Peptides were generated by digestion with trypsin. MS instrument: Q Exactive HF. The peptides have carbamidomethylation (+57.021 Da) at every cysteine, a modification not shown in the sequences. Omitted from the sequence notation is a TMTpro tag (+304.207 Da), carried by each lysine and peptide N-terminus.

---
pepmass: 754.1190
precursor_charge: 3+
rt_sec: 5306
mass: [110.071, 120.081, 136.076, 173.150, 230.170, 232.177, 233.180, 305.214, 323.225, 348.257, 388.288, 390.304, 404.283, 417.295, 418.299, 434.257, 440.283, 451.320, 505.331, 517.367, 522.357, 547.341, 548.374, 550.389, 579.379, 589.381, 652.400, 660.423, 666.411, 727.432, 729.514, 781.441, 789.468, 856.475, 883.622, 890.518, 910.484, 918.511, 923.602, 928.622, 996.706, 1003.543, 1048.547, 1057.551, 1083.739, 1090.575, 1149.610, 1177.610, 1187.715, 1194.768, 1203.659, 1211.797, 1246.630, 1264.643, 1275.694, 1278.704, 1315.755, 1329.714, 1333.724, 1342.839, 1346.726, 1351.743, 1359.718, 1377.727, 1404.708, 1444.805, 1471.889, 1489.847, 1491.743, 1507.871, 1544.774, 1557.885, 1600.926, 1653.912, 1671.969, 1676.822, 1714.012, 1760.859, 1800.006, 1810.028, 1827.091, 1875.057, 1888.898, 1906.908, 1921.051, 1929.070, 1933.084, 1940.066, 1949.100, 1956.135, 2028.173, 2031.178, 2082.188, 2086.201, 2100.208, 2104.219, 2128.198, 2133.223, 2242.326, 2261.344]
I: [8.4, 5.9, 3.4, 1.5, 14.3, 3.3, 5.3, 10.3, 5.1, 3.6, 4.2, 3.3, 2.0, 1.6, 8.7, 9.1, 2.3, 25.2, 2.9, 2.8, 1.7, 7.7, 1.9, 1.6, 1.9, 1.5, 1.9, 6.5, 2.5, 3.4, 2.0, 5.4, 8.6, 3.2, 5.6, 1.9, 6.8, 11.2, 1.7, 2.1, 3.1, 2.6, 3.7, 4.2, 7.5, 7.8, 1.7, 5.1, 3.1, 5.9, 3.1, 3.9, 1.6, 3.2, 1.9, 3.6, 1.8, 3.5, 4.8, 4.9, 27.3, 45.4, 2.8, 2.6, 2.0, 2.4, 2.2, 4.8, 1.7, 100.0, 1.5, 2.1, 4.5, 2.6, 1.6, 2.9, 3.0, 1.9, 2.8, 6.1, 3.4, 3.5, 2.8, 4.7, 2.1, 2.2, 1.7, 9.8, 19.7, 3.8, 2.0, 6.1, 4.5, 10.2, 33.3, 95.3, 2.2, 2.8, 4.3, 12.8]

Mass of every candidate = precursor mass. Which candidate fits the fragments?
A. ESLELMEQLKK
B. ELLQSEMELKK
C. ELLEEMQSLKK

Select C (ELLEEMQSLKK). Compare the matched b and y ions: 8 for A, 12 for B and 19 for C.

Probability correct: 0.99
Ions assigned: 451.320 [y1]; 883.622 [y2]; 996.706 [y3]; 1083.739 [y4]; 1211.797 [y5]; 1342.839 [y6]; 1471.889 [y7]; 1600.926 [y8]; 1714.012 [y9]; 1827.091 [y10]; 434.257 [b1]; 547.341 [b2]; 660.423 [b3]; 789.468 [b4]; 918.511 [b5]; 1177.610 [b7]; 1264.643 [b8]; 1377.727 [b9]; 1810.028 [b10]; 1194.768 [y5-NH3]; 727.432 [y7-H2O²⁺]; 1246.630 [b8-H2O]; 1359.718 [b9-H2O]; 890.518 [a5]; 1149.610 [a7]; 305.214 [intact tag]